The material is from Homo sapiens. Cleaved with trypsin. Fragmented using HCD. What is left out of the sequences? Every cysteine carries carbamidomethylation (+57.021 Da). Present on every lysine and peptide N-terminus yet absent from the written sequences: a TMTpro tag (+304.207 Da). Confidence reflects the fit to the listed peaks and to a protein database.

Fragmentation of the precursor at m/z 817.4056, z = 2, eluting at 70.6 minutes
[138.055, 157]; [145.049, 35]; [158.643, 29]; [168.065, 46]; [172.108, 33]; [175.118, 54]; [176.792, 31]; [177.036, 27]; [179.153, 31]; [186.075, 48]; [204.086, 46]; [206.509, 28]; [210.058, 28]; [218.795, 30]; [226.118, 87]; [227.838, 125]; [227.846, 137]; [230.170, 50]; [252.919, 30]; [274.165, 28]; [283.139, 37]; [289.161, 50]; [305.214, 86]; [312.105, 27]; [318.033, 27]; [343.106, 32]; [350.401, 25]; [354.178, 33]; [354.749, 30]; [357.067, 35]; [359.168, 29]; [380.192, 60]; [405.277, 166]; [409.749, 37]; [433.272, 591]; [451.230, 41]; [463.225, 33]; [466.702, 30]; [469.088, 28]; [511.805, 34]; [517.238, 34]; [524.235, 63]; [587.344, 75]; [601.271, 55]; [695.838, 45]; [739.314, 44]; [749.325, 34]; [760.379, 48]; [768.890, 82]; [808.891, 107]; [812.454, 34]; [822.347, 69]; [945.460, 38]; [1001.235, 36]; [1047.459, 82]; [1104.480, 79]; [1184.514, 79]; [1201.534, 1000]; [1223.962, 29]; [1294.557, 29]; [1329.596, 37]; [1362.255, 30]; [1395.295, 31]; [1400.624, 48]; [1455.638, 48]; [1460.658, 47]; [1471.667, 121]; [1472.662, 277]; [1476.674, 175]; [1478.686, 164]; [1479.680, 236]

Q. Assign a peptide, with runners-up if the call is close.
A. QPGPQAQCSSGGR (confidence 0.99)

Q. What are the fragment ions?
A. 175.118 is y1 | 226.118 is internal PQ | 283.139 is internal GPQ | 289.161 is y3 | 305.214 is whole tag | 354.178 is internal GPQA | 359.168 is y4-NH3 | 380.192 is internal PGPQ | 405.277 is a1 | 433.272 is b1 | 451.230 is internal PGPQA | 463.225 is y5 | 466.702 is y9-H2O²⁺ | 524.235 is y10²⁺ | 587.344 is b3 | 601.271 is y12²⁺ | 808.891 is parent-NH3²⁺ | 812.454 is b5 | 822.347 is y8 | 1047.459 is y10 | 1104.480 is y11 | 1184.514 is y12-NH3 | 1201.534 is y12

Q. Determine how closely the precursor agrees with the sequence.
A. Using the theoretical m/z of 817.4054, one obtains an error of +0.2 ppm.

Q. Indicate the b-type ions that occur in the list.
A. b1, b3 and b5.

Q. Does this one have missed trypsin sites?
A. Missed sites: 0.